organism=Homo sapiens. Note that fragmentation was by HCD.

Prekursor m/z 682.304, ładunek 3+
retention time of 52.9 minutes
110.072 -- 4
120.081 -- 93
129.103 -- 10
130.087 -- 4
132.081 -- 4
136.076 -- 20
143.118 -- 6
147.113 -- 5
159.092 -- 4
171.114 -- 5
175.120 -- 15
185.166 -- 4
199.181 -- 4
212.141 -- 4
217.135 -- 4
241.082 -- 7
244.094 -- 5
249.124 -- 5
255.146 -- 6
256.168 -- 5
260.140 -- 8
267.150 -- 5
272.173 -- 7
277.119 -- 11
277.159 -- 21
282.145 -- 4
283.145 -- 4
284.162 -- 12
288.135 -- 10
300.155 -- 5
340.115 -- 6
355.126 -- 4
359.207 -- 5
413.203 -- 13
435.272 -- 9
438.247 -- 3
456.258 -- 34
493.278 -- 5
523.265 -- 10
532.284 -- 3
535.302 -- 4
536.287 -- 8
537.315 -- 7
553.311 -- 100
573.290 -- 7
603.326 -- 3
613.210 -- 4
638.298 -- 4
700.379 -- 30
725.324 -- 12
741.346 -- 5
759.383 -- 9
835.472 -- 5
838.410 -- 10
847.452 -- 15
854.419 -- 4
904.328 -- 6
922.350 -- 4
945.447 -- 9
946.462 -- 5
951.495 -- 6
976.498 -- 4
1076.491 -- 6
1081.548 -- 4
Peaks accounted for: 175.120: y1, 272.173: y2, 359.207: y3, 456.258: y4, 553.311: y5, 277.159: y5²⁺, 700.379: y6, 847.452: y7, 976.498: y8, 922.350: b7, 255.146: y2-NH3, 438.247: y4-H2O, 535.302: y5-H2O, 536.287: y5-NH3, 241.082: b2-H2O, 613.210: b5-H2O, 904.328: b7-H2O, 244.094: int(QD), 249.124: int(FE-CO), 277.119: int(FE), 282.145: int(PPS), 120.081: imm. F, 136.076: imm. Y
Assignment: Q(deam)EEQDQYFEFFPPSPR
Match confidence: moderate
Runners-up: QEEQDQ(deam)YFEFFPPSPR - very weak; QEEQ(deam)DQYFEFFPPSPR - very weak
Protein match: Beta-1,4-glucuronyltransferase 1 (B4GAT1, O43505) | Location: 39-54 | Measured neutral mass: 2043.890 Da